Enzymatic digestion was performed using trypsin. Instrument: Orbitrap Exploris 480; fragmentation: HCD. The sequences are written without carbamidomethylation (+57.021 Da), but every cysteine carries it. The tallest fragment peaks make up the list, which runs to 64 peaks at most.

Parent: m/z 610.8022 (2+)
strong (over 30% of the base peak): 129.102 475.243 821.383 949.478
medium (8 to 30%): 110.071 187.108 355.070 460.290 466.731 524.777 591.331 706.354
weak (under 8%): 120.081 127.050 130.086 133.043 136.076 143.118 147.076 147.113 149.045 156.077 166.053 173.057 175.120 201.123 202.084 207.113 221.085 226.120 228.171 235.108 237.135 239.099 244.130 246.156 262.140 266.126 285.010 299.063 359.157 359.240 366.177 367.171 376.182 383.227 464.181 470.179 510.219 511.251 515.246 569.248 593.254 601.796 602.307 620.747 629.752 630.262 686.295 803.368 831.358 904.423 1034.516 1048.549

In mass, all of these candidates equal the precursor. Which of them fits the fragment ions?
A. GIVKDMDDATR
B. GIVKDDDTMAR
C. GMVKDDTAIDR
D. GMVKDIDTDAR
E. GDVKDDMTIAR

Option E, GDVKDDMTIAR. Matching b and y ions: 1 for A, 2 for B, 1 for C, 2 for D and 13 for E.

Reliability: 0.99
Marked peaks: 175.12 y1+; 246.16 y2+; 359.24 y3+; 460.29 y4+; 591.33 y5+; 706.35 y6+; 821.38 y7+; 949.48 y8+; 475.24 y8++; 1048.55 y9+; 524.78 y9++; 173.06 b2+; 515.25 b5+; 803.37 y7-H2O+; 466.73 y8-NH3++; 244.13 a3+; 601.80 prec-H2O++; 228.17 internal VK; 359.16 internal KDD